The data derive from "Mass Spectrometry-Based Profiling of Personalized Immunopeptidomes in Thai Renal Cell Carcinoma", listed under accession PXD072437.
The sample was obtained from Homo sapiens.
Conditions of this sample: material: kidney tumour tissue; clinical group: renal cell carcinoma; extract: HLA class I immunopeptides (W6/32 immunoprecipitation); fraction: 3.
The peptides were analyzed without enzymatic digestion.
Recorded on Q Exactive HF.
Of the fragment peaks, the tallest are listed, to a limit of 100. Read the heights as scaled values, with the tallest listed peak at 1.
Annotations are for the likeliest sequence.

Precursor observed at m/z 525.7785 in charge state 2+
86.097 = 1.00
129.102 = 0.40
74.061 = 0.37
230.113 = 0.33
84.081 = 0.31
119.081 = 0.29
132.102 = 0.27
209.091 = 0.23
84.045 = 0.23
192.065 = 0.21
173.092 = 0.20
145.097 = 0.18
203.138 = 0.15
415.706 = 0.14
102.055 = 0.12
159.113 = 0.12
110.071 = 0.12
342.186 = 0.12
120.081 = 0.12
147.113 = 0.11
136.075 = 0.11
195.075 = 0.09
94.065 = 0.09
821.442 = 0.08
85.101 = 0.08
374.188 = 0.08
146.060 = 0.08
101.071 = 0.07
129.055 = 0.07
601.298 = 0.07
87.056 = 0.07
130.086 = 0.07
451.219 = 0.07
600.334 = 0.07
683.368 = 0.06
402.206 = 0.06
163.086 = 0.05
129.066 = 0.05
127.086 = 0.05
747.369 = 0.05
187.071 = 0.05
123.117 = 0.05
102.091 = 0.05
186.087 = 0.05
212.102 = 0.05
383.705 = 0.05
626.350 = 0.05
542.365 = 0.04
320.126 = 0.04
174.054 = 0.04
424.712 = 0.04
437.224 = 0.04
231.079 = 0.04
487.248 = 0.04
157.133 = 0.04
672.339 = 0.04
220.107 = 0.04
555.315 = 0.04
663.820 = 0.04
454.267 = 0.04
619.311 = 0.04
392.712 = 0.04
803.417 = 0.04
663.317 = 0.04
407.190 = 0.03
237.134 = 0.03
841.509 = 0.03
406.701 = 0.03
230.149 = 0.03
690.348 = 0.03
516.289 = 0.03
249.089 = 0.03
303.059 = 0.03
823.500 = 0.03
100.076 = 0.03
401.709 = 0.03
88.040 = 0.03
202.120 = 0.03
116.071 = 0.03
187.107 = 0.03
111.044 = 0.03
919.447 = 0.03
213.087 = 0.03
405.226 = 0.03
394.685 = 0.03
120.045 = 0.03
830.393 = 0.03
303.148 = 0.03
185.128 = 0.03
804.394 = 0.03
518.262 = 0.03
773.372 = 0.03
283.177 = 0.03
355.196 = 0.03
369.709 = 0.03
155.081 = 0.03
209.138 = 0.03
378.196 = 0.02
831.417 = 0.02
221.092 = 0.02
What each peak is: 74.061 a1 | 84.045 E-H2O immonium | 84.081 K-NH3 immonium | 86.097 L/I immonium | 101.071 Q immonium | 102.055 E immonium | 132.102 y1 | 185.128 y2-H2O | 202.120 a2 | 203.138 y2 | 212.102 b2-H2O | 213.087 b2-NH3 | 230.113 b2 | 320.126 int. M[Oxidation]TA | 374.188 b6^2 | 415.706 b7-H2O^2 | 424.712 b7^2 | 451.219 y4 | 487.248 b4 | 518.262 int. KELM[Oxidation] | 600.334 b5 | 683.368 b6-CH4SO | 747.369 b6 | 821.442 y7 | 919.447 b8
Peptide candidates:
* TQKELM[Oxidation]TAL, 0.99
Modified residues: oxidation on M6; Molecular formula: C44H79N11O16S; Calculated monoisotopic mass: 1049.5427 Da; Precursor error: -0.2 ppm; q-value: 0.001; Protein match: Period circadian protein homolog 1 (PER1, O15534); Position in protein: 134-142; Protein's organism: Homo sapiens; Neutral mass: 1049.542 Da; Residues whose order the peaks leave open: T1-Q2, K3-E4